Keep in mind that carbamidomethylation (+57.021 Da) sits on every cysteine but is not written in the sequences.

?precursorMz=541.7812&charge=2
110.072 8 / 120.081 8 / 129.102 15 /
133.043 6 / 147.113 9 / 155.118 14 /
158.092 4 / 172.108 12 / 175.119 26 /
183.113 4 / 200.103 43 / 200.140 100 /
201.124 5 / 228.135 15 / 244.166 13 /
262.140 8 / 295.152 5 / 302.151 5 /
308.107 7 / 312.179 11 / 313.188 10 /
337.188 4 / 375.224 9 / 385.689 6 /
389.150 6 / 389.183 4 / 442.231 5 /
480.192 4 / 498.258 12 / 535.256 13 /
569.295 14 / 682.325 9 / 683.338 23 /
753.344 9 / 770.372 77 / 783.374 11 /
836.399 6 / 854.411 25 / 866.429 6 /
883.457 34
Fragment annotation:
m/z 175.119: y1
m/z 312.179: y2
m/z 498.258: y3
m/z 569.295: y4
m/z 683.338: y5
m/z 770.372: y6
m/z 385.689: y6++
m/z 883.457: y7
m/z 442.231: y7++
m/z 200.103: b2
m/z 313.188: b3
m/z 158.092: y1-NH3
m/z 295.152: y2-NH3
m/z 753.344: y6-NH3
m/z 866.429: y7-NH3
m/z 172.108: a2
m/z 183.113: int. LS-H2O
m/z 201.124: int. LS
m/z 110.072: immonium H
Call: (+43.01)-GVLSNAWHR 99%
PTMs: carbamylation on the N-terminus; Calculated monoisotopic mass: 1081.5417 Da; Backbone bonds with an ion: 7 of 8; Source protein: Sulfite oxidase, mitochondrial (SUOX, P51687); Position in protein: 530-538

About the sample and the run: Sample organism: Homo sapiens. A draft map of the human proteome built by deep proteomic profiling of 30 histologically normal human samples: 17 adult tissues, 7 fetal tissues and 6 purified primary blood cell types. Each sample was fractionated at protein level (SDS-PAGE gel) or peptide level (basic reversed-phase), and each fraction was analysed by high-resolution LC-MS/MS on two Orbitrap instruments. The sample: clinical group: histologically normal; time: adult; material: kidney; extract: basic reversed-phase peptide fractionation; method: basic reversed-phase fractionation, LTQ Orbitrap Velos; fraction: 21. Digestion protease: trypsin. The technique used to fragment the peptides was HCD.